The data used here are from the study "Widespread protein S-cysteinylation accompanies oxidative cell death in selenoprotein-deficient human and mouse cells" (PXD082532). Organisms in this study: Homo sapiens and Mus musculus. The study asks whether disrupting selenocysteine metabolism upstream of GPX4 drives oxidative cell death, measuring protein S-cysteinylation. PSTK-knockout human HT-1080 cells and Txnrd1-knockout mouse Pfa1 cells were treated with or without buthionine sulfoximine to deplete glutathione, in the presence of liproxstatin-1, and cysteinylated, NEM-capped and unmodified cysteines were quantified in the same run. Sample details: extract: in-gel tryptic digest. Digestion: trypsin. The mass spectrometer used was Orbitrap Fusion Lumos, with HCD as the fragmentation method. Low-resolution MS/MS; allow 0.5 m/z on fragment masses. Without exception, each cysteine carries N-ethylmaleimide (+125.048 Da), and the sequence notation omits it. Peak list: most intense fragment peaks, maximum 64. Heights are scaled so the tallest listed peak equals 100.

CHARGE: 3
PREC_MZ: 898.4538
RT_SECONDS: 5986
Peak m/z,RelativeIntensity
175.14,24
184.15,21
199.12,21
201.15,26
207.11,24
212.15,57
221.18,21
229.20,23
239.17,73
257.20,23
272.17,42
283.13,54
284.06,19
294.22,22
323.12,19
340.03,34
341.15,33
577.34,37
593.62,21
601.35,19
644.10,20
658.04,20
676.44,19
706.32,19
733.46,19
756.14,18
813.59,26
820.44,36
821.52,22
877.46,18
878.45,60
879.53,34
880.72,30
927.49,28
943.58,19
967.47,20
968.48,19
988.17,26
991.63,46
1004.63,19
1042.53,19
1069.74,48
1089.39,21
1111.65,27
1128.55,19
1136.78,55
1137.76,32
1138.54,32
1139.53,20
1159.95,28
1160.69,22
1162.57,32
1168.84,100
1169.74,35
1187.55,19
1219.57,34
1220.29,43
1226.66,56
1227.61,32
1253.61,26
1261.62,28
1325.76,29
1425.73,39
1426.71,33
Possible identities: {"(ac)-LTTPTYGDLNHLVSATM(ox)SGVTTSLR": "probable, 85%", "another sequence or form": "outside chance, 15%"}
Calculated mass: 2692.3378 Da; Error: +0.7 ppm; Backbone bonds with an ion: 14 of 24; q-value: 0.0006; Observed mass: 2692.340 Da; Residues whose order the peaks leave open: L1-T2, P4-T5, G7-L9, N10-L12, S14-A15, T21-L24
Identified fragments: 175.14 (y1) | 229.20 (a2) | 257.20 (b2) | 577.34 (y5) | 676.44 (y6) | 733.46 (y7) | 813.59 (b15^2) | 820.44 (y8) | 821.52 (y8 iso1) | 967.47 (y9) | 988.17 (y19^2) | 1004.63 (b9) | 1069.74 (y20^2) | 1168.84 (y22^2) | 1219.57 (y23^2) | 1226.66 (y12) | 1227.61 (y12 iso1) | 1325.76 (y13)